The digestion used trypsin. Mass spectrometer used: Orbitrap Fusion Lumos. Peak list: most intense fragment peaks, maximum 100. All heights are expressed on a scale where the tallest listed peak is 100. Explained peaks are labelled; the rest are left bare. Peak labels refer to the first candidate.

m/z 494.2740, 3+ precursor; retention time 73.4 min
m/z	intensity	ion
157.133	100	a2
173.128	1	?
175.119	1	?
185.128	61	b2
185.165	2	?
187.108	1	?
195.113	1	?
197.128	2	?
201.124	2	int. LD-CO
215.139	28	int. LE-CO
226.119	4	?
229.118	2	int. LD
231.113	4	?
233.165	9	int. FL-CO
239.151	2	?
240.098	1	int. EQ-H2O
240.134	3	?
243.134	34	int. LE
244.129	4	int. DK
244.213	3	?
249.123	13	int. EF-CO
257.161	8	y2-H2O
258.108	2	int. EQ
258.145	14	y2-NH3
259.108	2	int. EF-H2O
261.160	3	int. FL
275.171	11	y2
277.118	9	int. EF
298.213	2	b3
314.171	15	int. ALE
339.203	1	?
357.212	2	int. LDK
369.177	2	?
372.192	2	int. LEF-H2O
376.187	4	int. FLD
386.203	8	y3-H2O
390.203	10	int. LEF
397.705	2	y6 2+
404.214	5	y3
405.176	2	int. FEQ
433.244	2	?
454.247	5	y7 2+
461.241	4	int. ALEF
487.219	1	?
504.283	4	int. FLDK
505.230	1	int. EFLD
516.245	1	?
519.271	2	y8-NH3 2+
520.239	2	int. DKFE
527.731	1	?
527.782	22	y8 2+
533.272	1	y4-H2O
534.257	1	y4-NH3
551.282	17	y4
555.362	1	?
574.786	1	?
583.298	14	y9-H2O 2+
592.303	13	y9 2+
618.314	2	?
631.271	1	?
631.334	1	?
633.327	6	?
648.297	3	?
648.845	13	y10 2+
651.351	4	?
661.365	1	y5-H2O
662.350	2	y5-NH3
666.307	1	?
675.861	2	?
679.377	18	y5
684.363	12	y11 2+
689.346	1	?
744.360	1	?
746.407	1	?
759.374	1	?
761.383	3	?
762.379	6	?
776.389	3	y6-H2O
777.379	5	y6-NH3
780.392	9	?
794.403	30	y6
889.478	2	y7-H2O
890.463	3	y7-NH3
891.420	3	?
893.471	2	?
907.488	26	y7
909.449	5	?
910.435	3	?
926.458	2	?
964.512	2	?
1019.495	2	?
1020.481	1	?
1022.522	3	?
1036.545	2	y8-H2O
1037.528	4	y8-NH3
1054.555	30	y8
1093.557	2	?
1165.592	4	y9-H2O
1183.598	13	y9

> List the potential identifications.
{"LALEFLDKFEQK": "99%"}